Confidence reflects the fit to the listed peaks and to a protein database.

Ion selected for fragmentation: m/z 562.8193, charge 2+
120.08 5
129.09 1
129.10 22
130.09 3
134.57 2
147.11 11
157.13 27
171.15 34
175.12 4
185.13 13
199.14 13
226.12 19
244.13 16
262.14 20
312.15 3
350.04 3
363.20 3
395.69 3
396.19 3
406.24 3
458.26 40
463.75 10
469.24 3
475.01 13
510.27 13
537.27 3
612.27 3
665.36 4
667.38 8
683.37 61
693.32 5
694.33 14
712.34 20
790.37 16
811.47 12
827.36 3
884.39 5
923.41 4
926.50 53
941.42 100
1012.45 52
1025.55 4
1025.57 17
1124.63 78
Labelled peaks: {"y1": 147.11, "y2": 262.14, "y4": 458.26, "y6": 683.37, "y7": 811.47, "y7++": 406.24, "y8": 926.50, "y8++": 463.75, "y9": 1025.57, "b2": 199.14, "b6": 667.38, "y1-H2O": 129.10, "y1-NH3": 130.09, "y2-H2O": 244.13, "y6-H2O": 665.36, "a2": 171.15, "parent": 1124.63, "internal-PQ": 226.12, "internal-PVD": 312.15, "internal-DKPQ": 469.24, "internal-PQPVD": 537.27}
Interpretation: VVDKPQPVDK
Reliability: 99%
Monoisotopic mass: 1123.6237 Da
Precursor mass error: +0.3 ppm
Matched intensity: 58%
Source protein: Glyoxalase domain-containing protein 4 (LOC113491685, A0A7E5V8F7)
Species: Trichoplusia ni
Measured neutral mass: 1123.624 Da
Termini: one end was not made by the enzyme

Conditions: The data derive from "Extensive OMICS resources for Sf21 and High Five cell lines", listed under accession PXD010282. Species in the dataset: Spodoptera frugiperda and Trichoplusia ni. Experimental condition: strain: High Five; material: cells; extract: tryptic peptides, high pH reversed-phase prefractionated; method: MaxQuant Andromeda peak list, HCD FTMS. The digestion used trypsin. Where isotope peaks gave a fragment's charge, it was converted to its singly charged m/z.